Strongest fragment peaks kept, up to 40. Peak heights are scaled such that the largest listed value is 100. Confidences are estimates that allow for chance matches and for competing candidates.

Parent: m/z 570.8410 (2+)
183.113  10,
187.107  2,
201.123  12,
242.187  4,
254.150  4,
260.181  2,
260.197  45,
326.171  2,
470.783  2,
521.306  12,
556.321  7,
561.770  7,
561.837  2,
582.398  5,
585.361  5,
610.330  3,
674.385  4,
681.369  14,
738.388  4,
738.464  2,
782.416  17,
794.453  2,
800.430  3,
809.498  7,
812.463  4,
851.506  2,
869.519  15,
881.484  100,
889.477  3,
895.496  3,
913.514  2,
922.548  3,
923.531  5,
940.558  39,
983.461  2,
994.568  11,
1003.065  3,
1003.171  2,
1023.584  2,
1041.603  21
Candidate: VTAGARPIDLK
Estimated probability: 99%
Chemical formula: C50H89N15O15
Calculated mass: 1139.6663 Da
Share of listed intensity explained: 77%
Protein match: Chaperonin GroEL (groEL, Q8KF02)
Precursor neutral mass: 1139.667 Da
Cleavage: one end was not made by the enzyme
Stretches of unproven order: G4-R6, P7-D9
Peak annotations:
183.113 b2-H2O
201.123 b2
242.187 y2-H2O
254.150 b3-H2O
260.197 y2
326.171 int PID
470.783 y9(2+)
521.306 y10(2+)
556.321 b6
561.837 prec-H2O(2+)
585.361 y5
851.506 y8-H2O
869.519 y8
881.484 b9
922.548 y9-H2O
923.531 y9-NH3
940.558 y9
994.568 b10
1041.603 y10

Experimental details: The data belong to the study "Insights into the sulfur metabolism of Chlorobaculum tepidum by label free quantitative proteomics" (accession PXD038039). The material is from Chlorobaculum tepidum TLS. Digestion protease: trypsin. Fragmentation: HCD.